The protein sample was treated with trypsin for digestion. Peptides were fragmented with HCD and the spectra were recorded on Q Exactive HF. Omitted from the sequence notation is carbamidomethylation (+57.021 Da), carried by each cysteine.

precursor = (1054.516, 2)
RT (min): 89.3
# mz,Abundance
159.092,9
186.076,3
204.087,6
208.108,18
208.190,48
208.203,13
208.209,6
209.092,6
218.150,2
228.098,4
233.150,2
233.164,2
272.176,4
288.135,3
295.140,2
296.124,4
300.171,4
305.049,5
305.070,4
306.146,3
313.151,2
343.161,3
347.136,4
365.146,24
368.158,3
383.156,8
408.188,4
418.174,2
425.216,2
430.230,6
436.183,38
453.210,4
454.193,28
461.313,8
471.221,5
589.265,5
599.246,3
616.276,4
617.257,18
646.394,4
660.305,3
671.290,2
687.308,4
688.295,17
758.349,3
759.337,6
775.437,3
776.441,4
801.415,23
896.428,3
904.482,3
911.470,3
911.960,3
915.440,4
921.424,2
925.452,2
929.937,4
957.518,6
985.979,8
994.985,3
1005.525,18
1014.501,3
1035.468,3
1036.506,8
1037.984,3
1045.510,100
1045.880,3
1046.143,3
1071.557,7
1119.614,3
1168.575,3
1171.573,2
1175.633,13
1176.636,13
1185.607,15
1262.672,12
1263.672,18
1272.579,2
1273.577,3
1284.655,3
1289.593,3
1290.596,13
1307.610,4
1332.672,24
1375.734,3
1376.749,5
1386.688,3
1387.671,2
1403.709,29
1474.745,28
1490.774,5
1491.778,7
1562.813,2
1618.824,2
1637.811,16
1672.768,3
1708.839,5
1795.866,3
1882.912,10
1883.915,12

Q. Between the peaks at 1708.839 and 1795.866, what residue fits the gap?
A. The spacing of 87.027 matches serine (S), whose residue mass is 87.032.

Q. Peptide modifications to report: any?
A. No, none.

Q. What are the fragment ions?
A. 233.15 is y2; 801.42 is y7; 957.52 is y8; 1071.56 is y9; 1185.61 is y10; 1332.67 is y11; 1403.71 is y12; 1474.75 is y13; 1637.81 is y14; 1708.84 is y15; 1795.87 is y16; 1882.91 is y17; 313.15 is b3; 471.22 is b5; 1307.61 is b12; 994.99 is b18++; 1168.58 is y10-NH3; 1386.69 is y12-NH3; 208.11 is b2-H2O; 209.09 is b2-NH3; 295.14 is b3-H2O; 296.12 is b3-NH3; 383.16 is b4-NH3; 453.21 is b5-H2O; 454.19 is b5-NH3; 616.28 is b6-H2O; 617.26 is b6-NH3; 687.31 is b7-H2O; 688.30 is b7-NH3; 758.35 is b8-H2O; 759.34 is b8-NH3; 1289.59 is b12-H2O; 1290.60 is b12-NH3; 1672.77 is b16-NH3; 929.94 is b17-NH3++; 985.98 is b18-H2O++; 1045.51 is precursor-H2O++; 272.18 is internal WL-CO; 288.14 is internal TW; 300.17 is internal WL; 306.15 is internal AYA; 343.16 is internal PSSA; 159.09 is imm. W; 1883.92 is y17 isotope

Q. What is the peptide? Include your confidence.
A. QPSSAYAAFNNRPPSTWLT
Confidence: 99%